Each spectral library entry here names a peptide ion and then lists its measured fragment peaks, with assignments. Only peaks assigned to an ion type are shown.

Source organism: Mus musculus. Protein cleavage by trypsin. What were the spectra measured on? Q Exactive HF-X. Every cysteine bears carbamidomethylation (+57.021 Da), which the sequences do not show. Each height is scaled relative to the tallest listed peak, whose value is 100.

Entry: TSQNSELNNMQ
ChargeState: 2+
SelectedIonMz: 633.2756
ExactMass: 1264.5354
MZ: [101.071,102.055,104.053,130.049,147.075,161.091,171.075,189.086,202.081,216.097,218.095,228.133,229.092,243.108,246.089,261.088,278.115,299.134,313.113,317.144,331.123,342.176,360.132,392.160,414.160,431.185,473.215,489.172,500.207,518.218,629.248,630.238,647.255,742.331,743.316,760.341,857.362,874.385,971.403,988.421]
I: [26,4,28,62,100,7,4,8,7,8,4,6,14,7,4,4,24,5,7,3,5,9,8,4,4,7,4,3,5,6,7,6,5,3,3,5,4,4,6,4]
annotation: ["imm. Q","imm. E","imm. M","y1-NH3","y1","a2","b2-H2O","b2","internal NS","internal SQ","internal NM-CO","internal LN","internal NN","internal QN","internal NM","y2-NH3","y2","b3-H2O","internal NSE-H2O","b3","internal NSE","internal LNN","internal NNM","y3","b4-NH3","b4","internal LNNM","y4-NH3","b5-H2O","b5","b6-H2O","b6-NH3","b6","b7-H2O","b7-NH3","b7","b8-NH3","b8","b9-NH3","b9"]
P(correct): 99%